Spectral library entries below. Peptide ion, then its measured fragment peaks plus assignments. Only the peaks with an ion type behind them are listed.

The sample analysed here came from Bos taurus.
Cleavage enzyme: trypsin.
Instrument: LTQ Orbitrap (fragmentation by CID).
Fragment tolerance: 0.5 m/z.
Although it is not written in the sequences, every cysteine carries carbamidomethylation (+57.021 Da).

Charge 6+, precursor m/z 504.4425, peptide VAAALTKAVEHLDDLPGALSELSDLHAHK
303.31 | 12 [y5^2]
460.98 | 29 [y8^2]
525.36 | 17 [y9^2]
569.04 | 100 [y10^2]
591.98 | 17 [b18^3]
625.39 | 12 [y11^2]
689.59 | 14 [y13^2]
718.25 | 10 [b14^2]
774.57 | 58 [b15^2]
851.61 | 63 [b17^2]
852.28 | 34 [y16^2]
887.12 | 15 [b18^2]
Assignment confidence: 0.98

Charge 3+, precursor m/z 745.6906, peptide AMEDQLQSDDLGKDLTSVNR
475.38 | 9 [y4]
576.42 | 23 [y5]
609.47 | 9 [y11^2]
667.21 | 10 [y12^2]
670.41 | 3 [b6-H2O]
688.37 | 12 [b6]
710.41 | 55 [y13^2]
774.61 | 21 [y14^2]
804.64 | 17 [y7]
816.56 | 6 [b7]
830.51 | 21 [b15^2]
831.23 | 36 [y15^2]
895.04 | 23 [y16^2]
952.77 | 69 [y17^2]
1017.08 | 100 [y18^2]
1102.75 | 6 [y10]
Assignment confidence: 0.99